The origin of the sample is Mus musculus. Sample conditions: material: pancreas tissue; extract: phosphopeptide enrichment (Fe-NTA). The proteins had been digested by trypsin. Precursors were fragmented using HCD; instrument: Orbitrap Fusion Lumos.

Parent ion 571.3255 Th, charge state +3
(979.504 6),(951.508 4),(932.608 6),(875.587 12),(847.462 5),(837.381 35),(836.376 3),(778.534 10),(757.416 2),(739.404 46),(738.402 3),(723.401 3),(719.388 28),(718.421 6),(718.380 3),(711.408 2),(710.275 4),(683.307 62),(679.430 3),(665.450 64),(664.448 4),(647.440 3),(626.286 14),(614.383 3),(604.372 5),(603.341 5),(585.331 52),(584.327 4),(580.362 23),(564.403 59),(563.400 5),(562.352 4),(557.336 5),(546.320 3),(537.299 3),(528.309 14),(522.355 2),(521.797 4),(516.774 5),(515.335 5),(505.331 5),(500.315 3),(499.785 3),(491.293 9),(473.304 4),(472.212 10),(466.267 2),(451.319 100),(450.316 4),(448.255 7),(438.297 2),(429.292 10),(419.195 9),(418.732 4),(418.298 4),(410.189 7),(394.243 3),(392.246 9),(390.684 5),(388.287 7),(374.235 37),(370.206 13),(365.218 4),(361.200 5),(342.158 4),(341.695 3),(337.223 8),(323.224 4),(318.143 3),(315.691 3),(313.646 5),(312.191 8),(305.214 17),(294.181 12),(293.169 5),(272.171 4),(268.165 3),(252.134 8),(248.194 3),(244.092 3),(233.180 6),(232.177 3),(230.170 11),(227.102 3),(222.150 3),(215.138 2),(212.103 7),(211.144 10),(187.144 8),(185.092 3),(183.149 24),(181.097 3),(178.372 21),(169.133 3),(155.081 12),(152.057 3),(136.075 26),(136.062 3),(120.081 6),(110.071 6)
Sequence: [+304.2071]-S[+79.9663]PGGPGPLTLK[+304.2071] 99%
PTMs: a TMTpro tag on the N-terminus, phosphorylation on S1 and a TMTpro tag on K11
Calculated mass: 1710.9567 Da
Mass error: -1.2 ppm
Share of listed intensity explained: 59%
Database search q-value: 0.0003
From protein: Zyxin (Zyx, Q62523)
Protein's organism: Mus musculus
Precursor neutral mass: 1710.955 Da
What each peak is:
  155.08 int. PG
  183.15 int. PL-CO
  187.14 int. LT-CO
  211.14 int. PL
  212.10 int. PGG
  215.14 int. LT
  252.13 int. PGP
  268.17 int. GPL
  294.18 int. PLT-H2O
  305.21 cleaved tag
  312.19 int. PLT
  365.22 int. PGPL
  429.29 y5-H2O++
  438.30 y5++
  451.32 y1
  466.27 int. PGPLT
  472.21 b1
  515.34 y7++
  528.31 b3-H3PO4
  564.40 y2
  585.33 b4-H3PO4
  626.29 b3
  647.44 y3-H2O
  665.45 y3
  683.31 b4
  739.40 b6-H3PO4
  778.53 y4
  837.38 b6
  875.59 y5
  932.61 y6